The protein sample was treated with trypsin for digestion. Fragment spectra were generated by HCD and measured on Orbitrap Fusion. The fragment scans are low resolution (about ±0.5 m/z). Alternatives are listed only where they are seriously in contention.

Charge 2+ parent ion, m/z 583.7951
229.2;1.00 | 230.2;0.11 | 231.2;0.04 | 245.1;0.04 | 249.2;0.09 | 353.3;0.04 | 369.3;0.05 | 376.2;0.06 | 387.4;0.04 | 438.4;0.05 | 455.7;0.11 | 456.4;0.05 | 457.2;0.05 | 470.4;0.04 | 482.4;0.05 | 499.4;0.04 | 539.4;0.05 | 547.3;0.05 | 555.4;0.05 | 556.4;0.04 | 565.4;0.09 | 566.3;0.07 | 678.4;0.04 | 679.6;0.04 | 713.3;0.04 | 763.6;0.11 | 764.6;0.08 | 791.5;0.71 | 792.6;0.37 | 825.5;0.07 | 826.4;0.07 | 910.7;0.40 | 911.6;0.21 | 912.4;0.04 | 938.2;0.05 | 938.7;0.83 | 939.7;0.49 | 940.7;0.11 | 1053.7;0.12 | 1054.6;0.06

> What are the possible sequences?
INDRYEFPL
How sure: very high

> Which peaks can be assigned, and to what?
- 229.2: y2
- 938.7: b7
- 791.5: b6
- 792.6: b6 isotope
- 1053.7: y8
- 763.6: a6
- 1054.6: y8 isotope
- 376.2: y3
- 482.4: b4-NH3
- 499.4: b4

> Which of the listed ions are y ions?
y2, y3 and y8.

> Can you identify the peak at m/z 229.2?
The annotation at m/z 229.2 is y2, which stands for the last 2 residues (PL), charge 1+.